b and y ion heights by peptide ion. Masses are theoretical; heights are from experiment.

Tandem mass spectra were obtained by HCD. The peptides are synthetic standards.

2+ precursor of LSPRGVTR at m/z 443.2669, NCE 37
> 175.12 100 = y1
> 201.12 29 = b2
> 276.17 6 = y2
> 343.21 65 = y6^2
> 386.72 28 = y7^2
> 432.26 61 = y4
> 454.28 7 = b4
> 511.30 14 = b5
> 610.37 4 = b6
> 685.41 13 = y6
> 711.41 11 = b7

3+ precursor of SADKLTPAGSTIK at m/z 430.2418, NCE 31
> 147.11 37 = y1
> 159.08 41 = b2
> 258.14 6 = b5^2
> 260.20 16 = y2
> 274.10 8 = b3
> 308.67 7 = b6^2
> 337.20 90 = y7^2
> 361.24 12 = y3
> 387.72 2 = y8^2
> 402.20 8 = b4
> 421.22 2 = b9^2
> 448.28 10 = y4
> 505.30 92 = y5
> 508.31 2 = y10^2
> 515.28 28 = b5
> 565.82 5 = y11^2
> 576.34 84 = y6
> 601.34 4 = y12^2
> 616.33 50 = b6
> 673.39 100 = y7
> 774.44 15 = y8
> 784.42 1 = b8
> 841.44 1 = b9
> 887.52 10 = y9

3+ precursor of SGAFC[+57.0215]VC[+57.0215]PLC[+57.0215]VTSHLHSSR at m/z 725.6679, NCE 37
> 145.06 68 = b2
> 175.12 54 = y1
> 216.10 86 = b3
> 349.18 34 = y3
> 486.24 62 = y4
> 512.27 12 = y9^2
> 592.29 34 = y10^2
> 599.33 37 = y5
> 697.35 69 = y12^2
> 736.38 37 = y6
> 777.37 35 = y13^2
> 823.42 51 = y7
> 924.46 100 = y8
> 1023.53 62 = y9
> 1183.56 65 = y10
> 1296.65 18 = y11
> 1393.70 63 = y12

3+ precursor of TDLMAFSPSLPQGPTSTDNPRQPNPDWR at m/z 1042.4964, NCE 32
> 175.12 7 = y1
> 217.08 14 = b2
> 330.17 38 = b3
> 344.16 2 = y5^2
> 361.20 100 = y2
> 461.21 6 = b4
> 532.24 10 = b5
> 573.28 3 = y4
> 583.30 2 = y9^2
> 640.32 8 = y10^2
> 679.31 4 = b6
> 687.32 1 = y5
> 766.34 4 = b7
> 784.37 9 = y6
> 890.92 3 = y15^2
> 912.43 2 = y7
> 919.43 8 = y16^2
> 983.46 1 = y17^2
> 1031.99 35 = y18^2
> 1088.53 2 = y19^2
> 1132.05 4 = y20^2
> 1165.59 2 = y9
> 1180.57 42 = y21^2
> 1224.09 24 = y22^2
> 1279.63 9 = y10
> 1288.62 1 = b12
> 1297.62 19 = y23^2
> 1325.63 1 = b25^2
> 1333.14 10 = y24^2
> 1398.66 3 = y25^2